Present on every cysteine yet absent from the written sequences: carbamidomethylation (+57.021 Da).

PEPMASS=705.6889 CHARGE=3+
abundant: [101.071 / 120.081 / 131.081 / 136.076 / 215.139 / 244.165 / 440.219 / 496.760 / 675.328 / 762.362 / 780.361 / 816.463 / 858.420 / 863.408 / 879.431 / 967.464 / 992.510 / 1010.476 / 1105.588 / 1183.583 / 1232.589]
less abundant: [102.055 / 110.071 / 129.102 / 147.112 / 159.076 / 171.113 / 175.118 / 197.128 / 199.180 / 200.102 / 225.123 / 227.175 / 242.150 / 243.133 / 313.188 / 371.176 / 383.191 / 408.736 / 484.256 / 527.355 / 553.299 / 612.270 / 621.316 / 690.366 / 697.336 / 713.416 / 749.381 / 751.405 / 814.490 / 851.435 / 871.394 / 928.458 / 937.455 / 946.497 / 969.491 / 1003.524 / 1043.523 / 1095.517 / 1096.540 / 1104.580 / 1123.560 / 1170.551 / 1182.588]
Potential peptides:
#1 RQPDDPAVILFTSGSEGTPK (0.90)
Theoretical neutral mass: 2114.0644 Da; Explained intensity: 58%; Order not shown by the fragments: R1-D5, P6-A7, S15-T18
Labelled peaks:
147.112  y(1)
244.165  y(2)
675.328  y(7)
762.362  y(8)
863.408  y(9)
1010.476  y(10)
1123.560  y(11)
612.270  b(5)
780.361  b(7)
879.431  b(8)
440.219  b(8)^2
992.510  b(9)
496.760  b(9)^2
1105.588  b(10)
553.299  b(10)^2
749.381  b(14)^2
129.102  y(1)-H2O
858.420  y(17)-H2O^2
851.435  a(8)
131.081  internal GT-CO
159.076  internal GT
171.113  internal AV
199.180  internal IL-CO
227.175  internal IL
383.191  internal DPAV
101.071  immonium Q
102.055  immonium E
120.081  immonium F

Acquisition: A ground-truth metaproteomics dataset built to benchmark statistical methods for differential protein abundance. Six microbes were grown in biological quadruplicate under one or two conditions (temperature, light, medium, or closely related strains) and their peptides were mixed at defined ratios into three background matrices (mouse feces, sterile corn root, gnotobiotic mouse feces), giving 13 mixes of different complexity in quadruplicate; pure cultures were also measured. The protease used was trypsin. Recorded with HCD fragmentation (instrument: Orbitrap Exploris 480).